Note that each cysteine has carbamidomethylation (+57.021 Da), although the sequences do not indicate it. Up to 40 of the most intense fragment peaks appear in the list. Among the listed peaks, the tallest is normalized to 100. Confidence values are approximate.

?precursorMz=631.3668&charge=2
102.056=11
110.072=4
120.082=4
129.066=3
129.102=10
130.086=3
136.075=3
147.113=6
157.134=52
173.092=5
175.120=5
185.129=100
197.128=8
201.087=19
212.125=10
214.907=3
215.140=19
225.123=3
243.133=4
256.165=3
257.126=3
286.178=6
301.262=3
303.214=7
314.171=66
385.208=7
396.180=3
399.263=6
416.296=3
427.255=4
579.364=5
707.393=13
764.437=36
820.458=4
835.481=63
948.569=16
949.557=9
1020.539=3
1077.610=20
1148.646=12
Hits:
* LAEIAGQYLRK, probability 0.50
* IAEIAGQYLRK, probability 0.50
The sequence fits with Ile and with Leu.
Precursor neutral mass: 1260.719 Da
Fragment assignments for the first candidate: 147.113 -> y1, 303.214 -> y2, 416.296 -> y3, 579.364 -> y4, 764.437 -> y6, 835.481 -> y7, 948.569 -> y8, 1077.610 -> y9, 1148.646 -> y10, 185.129 -> b2, 314.171 -> b3, 427.255 -> b4, 129.102 -> y1-H2O, 130.086 -> y1-NH3, 157.134 -> a2, 286.178 -> a3, 399.263 -> a4, 129.066 -> AG internal, 173.092 -> AE-CO internal, 201.087 -> AE internal, 215.140 -> EI-CO internal, 225.123 -> EI-H2O internal, 243.133 -> EI internal, 257.126 -> AGQ internal, 385.208 -> AEIA internal, 102.056 -> imm. E, 136.075 -> imm. Y

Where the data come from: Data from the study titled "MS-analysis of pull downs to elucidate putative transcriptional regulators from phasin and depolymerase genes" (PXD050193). The sample originates from Cupriavidus necator H16. Recorded for this sample: strain: Re2058/pCB113 (derived from H16); material: promoter pull-down eluate from crude protein extract; medium: mineral salts medium with canola oil and urea; treatment: promoter DNA pull-down. Proteolysis was carried out with trypsin. The instrument used was Q Exactive HF. Note that fragments of known charge are reported as if singly charged.